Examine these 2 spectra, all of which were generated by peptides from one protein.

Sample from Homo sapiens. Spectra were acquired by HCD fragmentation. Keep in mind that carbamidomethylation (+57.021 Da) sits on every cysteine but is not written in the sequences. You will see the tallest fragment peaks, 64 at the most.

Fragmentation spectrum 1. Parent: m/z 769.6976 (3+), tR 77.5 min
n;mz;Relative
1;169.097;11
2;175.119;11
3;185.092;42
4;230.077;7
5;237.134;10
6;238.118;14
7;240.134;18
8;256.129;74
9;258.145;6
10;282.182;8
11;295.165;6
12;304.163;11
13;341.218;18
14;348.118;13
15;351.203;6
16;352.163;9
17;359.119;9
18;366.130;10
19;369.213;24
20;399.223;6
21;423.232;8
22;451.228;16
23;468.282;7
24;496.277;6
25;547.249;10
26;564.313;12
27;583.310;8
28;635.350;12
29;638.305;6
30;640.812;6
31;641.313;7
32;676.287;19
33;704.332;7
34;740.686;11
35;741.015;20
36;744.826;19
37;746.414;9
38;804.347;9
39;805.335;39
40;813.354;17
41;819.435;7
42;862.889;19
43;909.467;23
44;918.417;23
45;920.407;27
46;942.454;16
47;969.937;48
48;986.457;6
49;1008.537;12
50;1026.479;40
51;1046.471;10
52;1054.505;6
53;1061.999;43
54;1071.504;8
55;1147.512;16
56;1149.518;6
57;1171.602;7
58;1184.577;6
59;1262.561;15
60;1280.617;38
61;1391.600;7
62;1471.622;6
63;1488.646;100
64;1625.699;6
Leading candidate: SPALVDVHPEDTQLEENEER (99%)
Peak assignments:
175.119,y1
304.163,y2
547.249,y4
676.287,y5
805.335,y6
918.417,y7
1046.471,y8
1147.512,y9
1262.561,y10
1391.600,y11
1488.646,y12
744.826,y12^2
1625.699,y13
813.354,y13^2
862.889,y14^2
920.407,y15^2
969.937,y16^2
1026.479,y17^2
1061.999,y18^2
740.686,y19^3
185.092,b2
256.129,b3
369.213,b4
468.282,b5
583.310,b6
819.435,b8
1471.622,y12-NH3
804.347,y13-H2O^2
238.118,b3-H2O
351.203,b4-H2O
341.218,a4
169.097,internal-PA
237.134,internal-VH
282.182,internal-PAL
352.163,internal-DVH
399.223,internal-ALVD
451.228,internal-VDVH
496.277,internal-PALVD
741.015,y19^3 iso1

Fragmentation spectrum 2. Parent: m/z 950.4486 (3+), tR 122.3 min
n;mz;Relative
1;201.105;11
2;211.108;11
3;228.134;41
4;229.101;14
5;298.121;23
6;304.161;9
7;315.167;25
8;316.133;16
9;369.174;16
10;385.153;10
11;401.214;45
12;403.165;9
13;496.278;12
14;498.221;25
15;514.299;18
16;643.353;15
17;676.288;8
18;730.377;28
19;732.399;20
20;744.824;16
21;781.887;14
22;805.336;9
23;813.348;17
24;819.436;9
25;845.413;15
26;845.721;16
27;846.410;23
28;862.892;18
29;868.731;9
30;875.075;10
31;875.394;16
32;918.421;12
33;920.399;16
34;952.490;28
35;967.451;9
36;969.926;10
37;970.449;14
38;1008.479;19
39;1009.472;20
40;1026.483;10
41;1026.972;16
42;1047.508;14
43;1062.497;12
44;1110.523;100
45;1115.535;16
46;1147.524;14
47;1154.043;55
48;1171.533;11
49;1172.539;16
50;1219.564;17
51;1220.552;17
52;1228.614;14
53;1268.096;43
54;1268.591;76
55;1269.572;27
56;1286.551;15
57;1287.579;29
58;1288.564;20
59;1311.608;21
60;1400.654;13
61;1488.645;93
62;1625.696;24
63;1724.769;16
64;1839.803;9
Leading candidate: INSPMSPALVDVHPEDTQLEENEER (99%)
Peak assignments:
304.161,y2
676.288,y5
805.336,y6
403.165,y6^2
918.421,y7
1147.524,y9
1488.645,y12
744.824,y12^2
1625.696,y13
813.348,y13^2
1724.769,y14
862.892,y14^2
1839.803,y15
920.399,y15^2
969.926,y16^2
1026.483,y17^2
1110.523,y19^2
1154.043,y20^2
1219.564,y21^2
1268.096,y22^2
845.721,y22^3
1311.608,y23^2
228.134,b2
315.167,b3
211.108,b2-NH3
201.105,internal-PM-CO
229.101,internal-PM
298.121,internal-SPM-H2O
316.133,internal-SPM
496.278,internal-PALVD
1268.591,y22^2 iso1
Probably mixed in: YTFEEIQQETDIPER, charge 2, m/z 949.45; its peaks: y3 401.214, y4 514.299, y6 730.377, y9 1115.535, y10 1228.614, b10 1269.572

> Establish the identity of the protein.
Beta-parvin (PARVB, Q9HBI1).

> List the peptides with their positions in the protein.
INSPMSPALVDVHPEDTQLEENEER (49-73), SPALVDVHPEDTQLEENEER (54-73).

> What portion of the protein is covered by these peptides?
25 of its 364 residues (7%).